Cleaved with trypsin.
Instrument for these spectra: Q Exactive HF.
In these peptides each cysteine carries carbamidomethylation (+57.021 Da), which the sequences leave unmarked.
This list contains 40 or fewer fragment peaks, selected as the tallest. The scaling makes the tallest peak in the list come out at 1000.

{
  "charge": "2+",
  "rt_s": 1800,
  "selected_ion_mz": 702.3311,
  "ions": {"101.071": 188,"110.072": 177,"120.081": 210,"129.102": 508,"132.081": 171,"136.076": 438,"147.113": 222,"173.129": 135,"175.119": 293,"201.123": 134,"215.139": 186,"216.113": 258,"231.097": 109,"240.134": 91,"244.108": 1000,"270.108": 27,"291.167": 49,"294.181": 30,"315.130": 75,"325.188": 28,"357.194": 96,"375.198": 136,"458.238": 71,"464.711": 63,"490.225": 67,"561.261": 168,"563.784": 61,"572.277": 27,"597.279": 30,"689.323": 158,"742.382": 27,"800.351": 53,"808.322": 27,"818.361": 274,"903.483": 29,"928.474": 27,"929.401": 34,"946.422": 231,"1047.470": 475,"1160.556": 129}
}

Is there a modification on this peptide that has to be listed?
No reportable modification.

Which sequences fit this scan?
GWLTQEQADEAR
Match probability: 99%

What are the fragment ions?
y1 175.119
y3 375.198
y4 490.225
y5 561.261
y6 689.323
y7 818.361
y8 946.422
y9 1047.470
y10 1160.556
b2 244.108
b3 357.194
b4 458.238
y7-H2O 800.351
y8-NH3 929.401
y8-H2O^2 464.711
a2 216.113
internal-LT 215.139
internal-QAD 315.130
imm Q 101.071

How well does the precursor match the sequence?
Compared with the calculated m/z (702.3311), the error amounts to 0.0 ppm.

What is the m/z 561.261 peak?
The peak at m/z 561.261 belongs to y5, i.e. the last 5 residues (ADEAR), charge 1+.

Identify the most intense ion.
At m/z 244.108: b2, corresponding to the first 2 residues (GW), charge 1+.

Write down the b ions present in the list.
b2, b3 and b4.